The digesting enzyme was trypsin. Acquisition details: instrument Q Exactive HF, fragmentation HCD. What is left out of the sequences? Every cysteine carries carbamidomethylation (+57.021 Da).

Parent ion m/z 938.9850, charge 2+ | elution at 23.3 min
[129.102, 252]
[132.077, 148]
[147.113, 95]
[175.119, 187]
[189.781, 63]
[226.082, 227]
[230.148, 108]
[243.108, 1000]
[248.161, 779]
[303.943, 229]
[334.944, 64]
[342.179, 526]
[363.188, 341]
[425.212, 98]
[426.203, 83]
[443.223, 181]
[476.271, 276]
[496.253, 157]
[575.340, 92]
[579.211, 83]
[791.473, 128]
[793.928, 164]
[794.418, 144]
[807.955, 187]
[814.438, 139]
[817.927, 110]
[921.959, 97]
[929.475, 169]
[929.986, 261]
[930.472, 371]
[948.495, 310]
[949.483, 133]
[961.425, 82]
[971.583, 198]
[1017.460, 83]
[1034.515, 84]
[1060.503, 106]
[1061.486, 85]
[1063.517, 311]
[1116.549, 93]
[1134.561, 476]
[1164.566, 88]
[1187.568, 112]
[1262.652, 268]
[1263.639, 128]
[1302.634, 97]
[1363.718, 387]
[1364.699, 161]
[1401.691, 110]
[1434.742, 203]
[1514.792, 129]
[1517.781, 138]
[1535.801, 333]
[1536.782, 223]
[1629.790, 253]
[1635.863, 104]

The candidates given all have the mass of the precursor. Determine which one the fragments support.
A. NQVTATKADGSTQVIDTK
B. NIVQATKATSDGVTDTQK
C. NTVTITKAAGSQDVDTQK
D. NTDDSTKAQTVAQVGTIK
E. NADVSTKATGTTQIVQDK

Candidate A, NQVTATKADGSTQVIDTK. How many b and y ions match? 22 for A, 1 for B, 1 for C, 2 for D and 1 for E.

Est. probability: 99%
Fragment matches: 147.113 y1 | 248.161 y2 | 363.188 y3 | 476.271 y4 | 575.340 y5 | 948.495 y9 | 1063.517 y10 | 1134.561 y11 | 1262.652 y12 | 1363.718 y13 | 1434.742 y14 | 1535.801 y15 | 817.927 y16++ | 243.108 b2 | 342.179 b3 | 443.223 b4 | 814.438 b8 | 929.475 b9 | 1302.634 b13 | 1401.691 b14 | 1514.792 b15 | 1629.790 b16 | 129.102 y1-H2O | 230.148 y2-H2O | 1116.549 y11-H2O | 1517.781 y15-H2O | 226.082 b2-NH3 | 425.212 b4-H2O | 426.203 b4-NH3 | 496.253 b5-H2O | 929.986 precursor-H2O++ | 930.472 precursor-NH3++